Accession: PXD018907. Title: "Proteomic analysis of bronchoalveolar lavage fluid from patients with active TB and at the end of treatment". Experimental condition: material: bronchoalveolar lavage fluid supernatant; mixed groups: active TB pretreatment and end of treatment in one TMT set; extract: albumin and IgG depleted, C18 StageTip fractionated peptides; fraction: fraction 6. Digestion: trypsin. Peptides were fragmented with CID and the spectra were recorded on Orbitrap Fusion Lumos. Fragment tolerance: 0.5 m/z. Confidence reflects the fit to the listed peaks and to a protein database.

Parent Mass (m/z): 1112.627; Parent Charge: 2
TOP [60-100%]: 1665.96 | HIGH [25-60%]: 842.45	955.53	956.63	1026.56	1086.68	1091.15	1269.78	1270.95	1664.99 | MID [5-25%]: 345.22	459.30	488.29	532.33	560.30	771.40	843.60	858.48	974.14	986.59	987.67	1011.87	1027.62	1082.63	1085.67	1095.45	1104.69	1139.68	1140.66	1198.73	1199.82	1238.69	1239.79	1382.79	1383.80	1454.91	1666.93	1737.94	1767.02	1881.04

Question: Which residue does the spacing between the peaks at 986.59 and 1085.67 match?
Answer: Gap 99.08: valine (V), residue mass 99.07.

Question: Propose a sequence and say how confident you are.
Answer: [TMT6plex]-DNTPNAIAIVQLQELSLR
Confidence: 0.99

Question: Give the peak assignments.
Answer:
y4+	488.29
y7+	858.48
y8+	986.59
y9+	1085.67
y10+	1198.73
y11+	1269.78
y12+	1382.79
y15+	1664.99
b1+	345.22
b2+	459.30
b3+	560.30
b5+	771.40
b6+	842.45
b7+	955.53
b8+	1026.56
b9+	1139.68
b10+	1238.69
a3+	532.33
b6+ iso1	843.60
b8+ iso1	1027.62
b10+ iso1	1239.79